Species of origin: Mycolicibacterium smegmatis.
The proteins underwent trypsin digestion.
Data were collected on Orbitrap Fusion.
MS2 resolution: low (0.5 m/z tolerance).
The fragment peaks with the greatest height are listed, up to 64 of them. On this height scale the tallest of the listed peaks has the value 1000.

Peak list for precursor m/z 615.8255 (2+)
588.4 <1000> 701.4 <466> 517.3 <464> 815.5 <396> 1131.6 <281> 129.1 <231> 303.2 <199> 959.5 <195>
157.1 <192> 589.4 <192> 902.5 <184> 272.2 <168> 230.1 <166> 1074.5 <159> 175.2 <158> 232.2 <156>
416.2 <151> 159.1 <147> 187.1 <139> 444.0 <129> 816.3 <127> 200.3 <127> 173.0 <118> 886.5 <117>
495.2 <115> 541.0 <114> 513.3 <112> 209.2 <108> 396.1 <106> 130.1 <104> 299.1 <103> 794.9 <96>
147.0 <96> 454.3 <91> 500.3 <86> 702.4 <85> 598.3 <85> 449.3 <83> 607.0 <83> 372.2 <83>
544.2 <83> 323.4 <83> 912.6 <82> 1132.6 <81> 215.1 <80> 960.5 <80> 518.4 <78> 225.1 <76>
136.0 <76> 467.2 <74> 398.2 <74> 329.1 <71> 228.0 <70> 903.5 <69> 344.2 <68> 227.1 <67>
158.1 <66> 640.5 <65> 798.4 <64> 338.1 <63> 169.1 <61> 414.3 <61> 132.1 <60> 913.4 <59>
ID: VGDGSNLATLAGR
Certainty: high, 99%
Modified residues: none; Molecular formula: C50H87N17O19; Calculated mass: 1229.6364 Da; Precursor mass error: +0.0 ppm; Backbone bonds with an ion: 11 of 12; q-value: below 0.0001; Source protein: Roadblock/LC7 domain protein (MSMEG_1638, A0QSX7); Residues: 91-103; Taxon: Mycolicibacterium smegmatis; Neutral mass: 1229.636 Da; Residues whose order the peaks leave open: T9-L10
Explained peaks:
* 129.1 = a2
* 157.1 = b2
* 175.2 = y1
* 232.2 = y2
* 272.2 = b3
* 303.2 = y3
* 329.1 = b4
* 416.2 = y4 or b5
* 500.3 = y5-NH3
* 513.3 = b6-NH3
* 517.3 = y5
* 518.4 = y5 iso1
* 588.4 = y6
* 589.4 = y6 iso1
* 607.0 = precursor-H2O^2
* 701.4 = y7
* 702.4 = y7 iso1
* 815.5 = y8
* 816.3 = y8 iso1
* 902.5 = y9
* 903.5 = y9 iso1
* 959.5 = y10
* 960.5 = y10 iso1
* 1074.5 = y11
* 1131.6 = y12
* 1132.6 = y12 iso1